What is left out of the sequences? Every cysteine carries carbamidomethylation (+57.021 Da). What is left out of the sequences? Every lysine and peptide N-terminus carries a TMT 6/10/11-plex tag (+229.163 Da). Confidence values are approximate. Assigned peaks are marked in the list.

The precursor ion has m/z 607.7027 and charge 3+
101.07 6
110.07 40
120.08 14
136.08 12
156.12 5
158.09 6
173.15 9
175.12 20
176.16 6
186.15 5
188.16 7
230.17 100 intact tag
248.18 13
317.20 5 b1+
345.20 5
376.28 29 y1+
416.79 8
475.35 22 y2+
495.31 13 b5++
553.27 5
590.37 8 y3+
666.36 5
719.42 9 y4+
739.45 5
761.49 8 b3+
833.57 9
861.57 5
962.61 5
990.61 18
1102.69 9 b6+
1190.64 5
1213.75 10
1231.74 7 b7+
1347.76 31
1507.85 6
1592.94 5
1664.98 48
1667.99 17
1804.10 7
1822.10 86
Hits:
1. SKSVELEDVK: 99%
PTMs: only the fixed ones
Formula: C72[13C]12H144N15[15N]3O25
Monoisotopic mass: 1820.0864 Da
Matched intensity: 33%
Bond coverage: 7 of 9
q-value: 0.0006
Source protein: AP-1 complex subunit mu-1 (AP1M1, Q9BXS5)
Residues: 228-237
Protein's organism: Homo sapiens
Measured neutral mass: 1820.086 Da
Residues the ladder does not order: K2-S3, V4-E5

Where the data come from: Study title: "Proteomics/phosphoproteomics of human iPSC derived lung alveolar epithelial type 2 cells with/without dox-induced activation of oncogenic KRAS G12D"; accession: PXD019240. Origin (species): Homo sapiens. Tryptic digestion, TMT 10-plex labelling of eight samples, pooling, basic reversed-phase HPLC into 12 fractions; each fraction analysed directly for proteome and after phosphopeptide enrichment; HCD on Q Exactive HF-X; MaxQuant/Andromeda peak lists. Experimental condition: strain: iPSC line with NKX2-1 GFP and SFTPC tdTomato reporters; material: iPSC-derived alveolar epithelial type 2 cells; genotype: doxycycline-inducible KRAS G12D in AAVS1; extract: whole proteome; tmt mix: doxycycline vs vehicle. Proteins were proteolysed with trypsin. These spectra were measured on Q Exactive HF-X. Note that fragments of known charge are reported as if singly charged.